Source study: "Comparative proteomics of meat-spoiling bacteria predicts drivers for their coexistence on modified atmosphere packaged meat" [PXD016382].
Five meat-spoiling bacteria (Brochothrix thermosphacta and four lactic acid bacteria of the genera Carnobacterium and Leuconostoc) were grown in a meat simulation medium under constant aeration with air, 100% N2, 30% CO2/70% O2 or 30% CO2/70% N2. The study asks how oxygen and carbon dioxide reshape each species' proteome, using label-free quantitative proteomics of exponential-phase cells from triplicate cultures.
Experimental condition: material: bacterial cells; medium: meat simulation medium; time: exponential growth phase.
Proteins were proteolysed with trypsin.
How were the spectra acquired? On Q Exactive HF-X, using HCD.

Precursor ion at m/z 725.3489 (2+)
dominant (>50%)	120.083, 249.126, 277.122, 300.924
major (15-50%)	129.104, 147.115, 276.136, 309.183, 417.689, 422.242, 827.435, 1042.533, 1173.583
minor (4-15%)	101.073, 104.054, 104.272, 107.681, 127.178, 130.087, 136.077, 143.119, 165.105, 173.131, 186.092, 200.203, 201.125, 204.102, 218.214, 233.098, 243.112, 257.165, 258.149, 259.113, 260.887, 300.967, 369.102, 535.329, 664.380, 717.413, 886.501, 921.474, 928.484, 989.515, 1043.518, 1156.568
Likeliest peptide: FEMNTYEIFQK [0.99]
Mods: none; Precursor error: +12.9 ppm; Explained intensity: 65%; Protein: Zinc-dependent alcohol dehydrogenase family protein (KII88_01880, A0AB35FY11); Species: Leuconostoc gelidum
Peak labels:
ion	m/z
immonium F	120.083
b2	277.122
a2	249.126
y9	1173.583
FQ internal	276.136
y1	147.115
y3	422.242
y6	827.435
y1-H2O	129.104
y8	1042.533
immonium Y	136.077
y1-NH3	130.087
y7	928.484
y4	535.329
immonium M	104.054
y5	664.380
immonium Q	101.073
y9-NH3	1156.568
y2-H2O	257.165
b2-H2O	259.113
y2-NH3	258.149